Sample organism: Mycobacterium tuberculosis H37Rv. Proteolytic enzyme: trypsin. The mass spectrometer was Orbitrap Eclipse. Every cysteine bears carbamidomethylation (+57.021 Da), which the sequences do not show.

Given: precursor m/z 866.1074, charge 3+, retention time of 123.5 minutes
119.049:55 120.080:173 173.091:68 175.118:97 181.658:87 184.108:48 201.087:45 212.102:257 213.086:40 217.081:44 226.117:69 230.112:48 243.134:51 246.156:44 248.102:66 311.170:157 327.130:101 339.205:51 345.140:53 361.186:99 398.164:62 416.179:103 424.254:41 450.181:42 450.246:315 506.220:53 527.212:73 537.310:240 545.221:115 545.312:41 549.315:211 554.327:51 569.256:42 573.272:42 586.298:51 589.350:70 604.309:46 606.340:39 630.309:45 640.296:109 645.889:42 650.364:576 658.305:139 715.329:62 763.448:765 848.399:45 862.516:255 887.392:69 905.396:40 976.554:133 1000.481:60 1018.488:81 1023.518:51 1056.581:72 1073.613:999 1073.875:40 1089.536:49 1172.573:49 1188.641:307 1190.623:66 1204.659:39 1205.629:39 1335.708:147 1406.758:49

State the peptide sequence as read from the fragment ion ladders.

The precursor ion (m/z 866.1074, charge 3+) has a neutral mass of 2595.300 Da.

y series, C-terminal residue first, counted from water plus a proton (19.018):
y1 175.118: +156.100 = R
y2 246.156: +71.038 = A
y4 450.246: +204.090 = possibly F + G (order not shown)
y5 549.315: +99.069 = V
y6 650.364: +101.049 = T
y7 763.448: +113.084 = L/I
y8 862.516: +99.068 = V
y9 976.554: +114.038 = N
y10 1073.613: +97.059 = P
y11 1188.641: +115.028 = D
y12 1335.708: +147.067 = F
y13 1406.758: +71.050 = A
MH+ exceeds the last y ion by 1189.55, corresponding to an unassigned stretch

From the N-terminus, the b series, with one proton (1.007) as its origin:
b ion 230.112: +229.105 = possibly Q + T (order not shown)
b ion 345.140: +115.028 = D
b ion 416.179: +71.039 = A
b ion 545.221: +129.042 = E
b ion 658.305: +113.084 = L/I
b ion 715.329: +57.024 = G
b ion 905.396: +190.067 = W(+3.99)
b ion 1018.488: +113.092 = L/I

Joining the ladders at b 1018.488 and y 1406.758: 172.07 = possibly A + T (order not shown)

Result: <229.105>DAELGW[Trp->Kynurenin]L<172.07>AFDPNVLTV<204.090>AR, incomplete where a mass is shown. L is written for L/I.

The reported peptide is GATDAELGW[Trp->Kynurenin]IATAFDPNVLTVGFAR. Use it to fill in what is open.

Gap 229.105 -> GAT (229.106)
Gap 172.07 -> AT (172.085)
Gap 204.090 -> GF (204.090)
Total: 2595.297 Da calculated, 2595.300 Da from the precursor.

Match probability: 90%
Ions assigned: y1 = 175.118, y2 = 246.156, y4 = 450.246, y5 = 549.315, y6 = 650.364, y7 = 763.448, y8 = 862.516, y9 = 976.554, y10 = 1073.613, y10++ = 537.310, y11 = 1188.641, y12 = 1335.708, y13 = 1406.758, b3 = 230.112, b4 = 345.140, b5 = 416.179, b6 = 545.221, b7 = 658.305, b8 = 715.329, b9 = 905.396, b10 = 1018.488, y10-NH3 = 1056.581, b3-H2O = 212.102, b4-H2O = 327.130, b5-H2O = 398.164, b6-H2O = 527.212, b7-H2O = 640.296, b9-H2O = 887.392, b10-H2O = 1000.481, a7 = 630.309, internal AT = 173.091, internal AE = 201.087, internal DP = 213.086, internal TD = 217.081, internal EL = 243.134, internal GW[Trp->Kynurenin] = 248.102, internal PNV = 311.170, internal LGW[Trp->Kynurenin] = 361.186, internal PNVL = 424.254, F immonium = 120.080